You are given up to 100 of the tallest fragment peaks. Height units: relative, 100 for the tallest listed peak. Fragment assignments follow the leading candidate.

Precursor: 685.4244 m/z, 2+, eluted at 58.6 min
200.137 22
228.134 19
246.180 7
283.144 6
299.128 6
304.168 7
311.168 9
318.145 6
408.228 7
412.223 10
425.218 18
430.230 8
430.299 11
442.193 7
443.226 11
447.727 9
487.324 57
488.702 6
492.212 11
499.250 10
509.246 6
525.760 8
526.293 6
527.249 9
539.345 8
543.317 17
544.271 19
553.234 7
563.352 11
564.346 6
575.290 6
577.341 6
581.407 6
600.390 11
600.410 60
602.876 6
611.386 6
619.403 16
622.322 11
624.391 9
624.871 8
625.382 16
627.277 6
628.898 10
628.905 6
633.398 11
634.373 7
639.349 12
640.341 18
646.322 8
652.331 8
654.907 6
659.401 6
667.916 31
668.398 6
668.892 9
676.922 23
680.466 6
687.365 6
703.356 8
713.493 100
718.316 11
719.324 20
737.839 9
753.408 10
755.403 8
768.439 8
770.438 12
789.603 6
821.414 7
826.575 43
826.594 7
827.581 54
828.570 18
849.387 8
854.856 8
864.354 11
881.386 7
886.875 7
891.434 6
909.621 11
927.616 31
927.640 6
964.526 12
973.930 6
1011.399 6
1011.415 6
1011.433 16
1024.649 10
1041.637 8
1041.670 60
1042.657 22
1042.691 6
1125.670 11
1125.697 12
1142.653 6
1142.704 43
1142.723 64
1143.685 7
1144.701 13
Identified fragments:
| m/z | ion |
|---|---|
| 713.493 | y7 |
| 1142.723 | y11 |
| 600.410 | y6 |
| 1041.670 | y10 |
| 487.324 | y5 |
| 826.575 | y8 |
| 927.616 | y9 |
| 676.922 | precursor-NH3²⁺ |
| 200.137 | a2 |
| 228.134 | b2 |
| 544.271 | b5 |
| 640.341 | b6-NH3 |
| 425.218 | b4-H2O |
| 619.403 | y12-H2O²⁺ |
| 1125.697 | y11-NH3 |
| 639.349 | b6-H2O |
| 770.438 | b7 |
| 563.352 | y11-NH3²⁺ |
| 430.299 | y4 |
| 909.621 | y9-H2O |
| 443.226 | b4 |
| 1024.649 | y10-NH3 |
| 753.408 | b7-NH3 |
| 311.168 | b3-H2O |
| 527.249 | b5-NH3 |
| 430.230 | internal-ITNT |
| 246.180 | y2 |
Interpretation: NITNTLILGALVK
Estimated probability: 99%
Mods: none | Elemental formula: C62H112N16O18 | Precursor mass error: +0.1 ppm | Share of listed intensity explained: 48% | From protein: pyruvate synthase (NEF87_002875, A0ABY6HSU5) | Observed mass: 1368.834 Da | Residues the ladder does not order: N1-I2, A10-L11, V12-K13

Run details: Organism(s): Candidatus Lokiarchaeum ossiferum. Conditions of this sample: material: formaldehyde-crosslinked cell lysate; treatment: anti-Lokiactin antibody pull-down; extract: immunoprecipitation, on-bead digest. Protease: trypsin. Run on timsTOF HT.